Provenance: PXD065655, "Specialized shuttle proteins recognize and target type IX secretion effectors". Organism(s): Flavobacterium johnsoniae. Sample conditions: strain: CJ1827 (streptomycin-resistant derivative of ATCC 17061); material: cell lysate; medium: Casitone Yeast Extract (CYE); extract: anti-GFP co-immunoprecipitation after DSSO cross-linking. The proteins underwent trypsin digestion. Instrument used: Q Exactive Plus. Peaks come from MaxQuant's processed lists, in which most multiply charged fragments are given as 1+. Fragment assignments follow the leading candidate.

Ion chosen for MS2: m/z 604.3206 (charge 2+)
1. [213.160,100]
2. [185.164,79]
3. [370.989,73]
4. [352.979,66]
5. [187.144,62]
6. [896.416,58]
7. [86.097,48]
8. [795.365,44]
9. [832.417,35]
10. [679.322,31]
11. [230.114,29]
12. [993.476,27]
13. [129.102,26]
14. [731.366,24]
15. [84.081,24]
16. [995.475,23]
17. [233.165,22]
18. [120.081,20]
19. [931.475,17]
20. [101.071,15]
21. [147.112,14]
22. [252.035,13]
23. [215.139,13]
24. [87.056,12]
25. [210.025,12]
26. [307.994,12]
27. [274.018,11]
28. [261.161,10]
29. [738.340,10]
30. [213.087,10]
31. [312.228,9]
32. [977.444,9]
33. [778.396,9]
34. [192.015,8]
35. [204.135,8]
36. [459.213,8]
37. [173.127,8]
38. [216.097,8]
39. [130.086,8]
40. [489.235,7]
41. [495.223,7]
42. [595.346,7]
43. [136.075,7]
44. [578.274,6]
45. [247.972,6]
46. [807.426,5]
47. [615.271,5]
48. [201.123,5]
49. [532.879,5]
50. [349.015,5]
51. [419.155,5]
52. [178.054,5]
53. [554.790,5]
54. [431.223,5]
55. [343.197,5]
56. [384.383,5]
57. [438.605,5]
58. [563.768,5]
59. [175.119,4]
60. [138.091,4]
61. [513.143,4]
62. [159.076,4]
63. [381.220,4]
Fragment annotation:
147.11 y1 +K
495.22 y4 +NSM(+15.99)
738.34 y7 +ATA
795.37 y8 +G
896.42 y9 +T
995.48 y10 +V
554.79 y11++ +L
213.16 b2 +VL
312.23 b3 +V
129.10 y1-H2O
130.09 y1-NH3
431.22 y4-CH4SO
731.37 y8-CH4SO
832.42 y9-CH4SO
489.24 y10-H2O++
185.16 a2
230.11 int. TGA
84.08 imm. K-NH3
86.10 imm. L/I
87.06 imm. N
Top candidate: VLVTGATANSM(+15.99)K
How sure: confident, 99%
Modifications: oxidation on M11 | Formula: C50H90N14O18S | Precursor mass error: -1.0 ppm | Share of listed intensity explained: 50% | Bonds covered: 7 of 11 | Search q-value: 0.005 | Observed mass: 1206.627 Da